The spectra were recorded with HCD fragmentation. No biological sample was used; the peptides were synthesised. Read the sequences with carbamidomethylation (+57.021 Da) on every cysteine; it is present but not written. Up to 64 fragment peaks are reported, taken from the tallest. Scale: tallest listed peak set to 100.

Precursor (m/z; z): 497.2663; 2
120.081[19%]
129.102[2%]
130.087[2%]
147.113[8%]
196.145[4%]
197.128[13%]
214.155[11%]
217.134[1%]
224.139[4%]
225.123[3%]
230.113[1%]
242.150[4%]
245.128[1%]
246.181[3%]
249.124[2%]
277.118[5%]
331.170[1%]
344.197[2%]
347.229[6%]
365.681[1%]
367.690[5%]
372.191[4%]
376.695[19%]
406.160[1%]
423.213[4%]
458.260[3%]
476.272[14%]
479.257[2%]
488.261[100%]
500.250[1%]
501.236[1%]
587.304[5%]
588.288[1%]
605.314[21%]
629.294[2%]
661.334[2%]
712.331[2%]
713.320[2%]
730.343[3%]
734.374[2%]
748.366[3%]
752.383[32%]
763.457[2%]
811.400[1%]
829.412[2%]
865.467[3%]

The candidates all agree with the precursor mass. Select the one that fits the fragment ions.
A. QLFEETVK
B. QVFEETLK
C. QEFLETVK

Candidate A: QLFEETVK. Matched b and y ions: 9 for A, 2 for B and 6 for C.

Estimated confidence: near certain, 99%
Interpreted peaks: 488.261 p-H2O(2+), 752.383 y6, 605.314 y5, 120.081 F immonium, 376.695 y6(2+), 476.272 y4, 214.155 a2, 147.113 y1, 347.229 y3, 367.690 y6-H2O(2+), 277.118 int(FE), 587.304 y5-H2O, 224.139 b2-H2O, 242.150 b2, 372.191 b3-NH3, 225.123 b2-NH3, 246.181 y2, 730.343 b6-H2O, 865.467 y7, 458.260 y4-H2O, 130.087 y1-NH3, 129.102 y1-H2O, 629.294 b5-H2O, 734.374 y6-H2O, 829.412 b7-H2O, 249.124 int(FE-CO), 500.250 b4-H2O, 501.236 b4-NH3, 588.288 y5-NH3, 406.160 int(FEE)